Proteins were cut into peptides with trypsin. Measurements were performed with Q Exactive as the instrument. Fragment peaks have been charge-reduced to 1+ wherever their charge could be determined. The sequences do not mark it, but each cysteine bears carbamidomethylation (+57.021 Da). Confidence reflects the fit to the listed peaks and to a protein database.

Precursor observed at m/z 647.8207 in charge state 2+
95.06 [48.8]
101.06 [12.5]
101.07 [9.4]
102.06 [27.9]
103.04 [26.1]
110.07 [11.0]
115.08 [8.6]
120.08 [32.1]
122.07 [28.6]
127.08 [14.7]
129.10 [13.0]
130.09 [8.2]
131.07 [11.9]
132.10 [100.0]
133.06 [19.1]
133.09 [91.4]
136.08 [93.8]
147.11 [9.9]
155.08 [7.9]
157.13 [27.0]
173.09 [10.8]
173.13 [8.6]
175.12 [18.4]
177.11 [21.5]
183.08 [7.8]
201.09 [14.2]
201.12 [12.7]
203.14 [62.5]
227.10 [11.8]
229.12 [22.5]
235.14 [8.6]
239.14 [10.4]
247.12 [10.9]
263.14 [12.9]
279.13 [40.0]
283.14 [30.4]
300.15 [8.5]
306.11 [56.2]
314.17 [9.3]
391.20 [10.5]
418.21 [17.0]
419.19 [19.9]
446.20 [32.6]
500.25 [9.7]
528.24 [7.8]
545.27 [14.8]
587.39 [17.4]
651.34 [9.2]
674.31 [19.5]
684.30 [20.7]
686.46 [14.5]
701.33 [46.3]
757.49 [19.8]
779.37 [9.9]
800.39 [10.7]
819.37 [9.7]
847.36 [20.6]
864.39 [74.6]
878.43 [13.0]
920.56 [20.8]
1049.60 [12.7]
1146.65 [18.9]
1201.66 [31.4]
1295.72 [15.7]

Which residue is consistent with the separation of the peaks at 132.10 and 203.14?
Measured gap 71.04 versus residue mass 71.04: a match to alanine (A).

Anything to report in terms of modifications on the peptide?
Yes. The peptide carries the following: oxidation on M3.

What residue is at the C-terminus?
L/I, leucine or isoleucine.

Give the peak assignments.
132.10 is y1, 136.08 is imm. Y, 864.39 is b8, 203.14 is y2, 306.11 is b3, 701.33 is b7, 446.20 is internal-PANY, 283.14 is internal-PAN, 102.06 is imm. E, 684.30 is b7-NH3, 847.36 is b8-NH3, 419.19 is b4, 674.31 is internal-PANYVE, 545.27 is internal-PANYV, 800.39 is b8-CH4SO, 391.20 is a4, 314.17 is y3-H2O, 300.15 is internal-VEA

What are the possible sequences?
TGM(+15.99)LPANYVEAI
Conf.: 0.99

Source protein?
Nebulin (NEB, P20929, Homo sapiens), residues 8514 to 8525 (other genes whose proteins hold it: 4).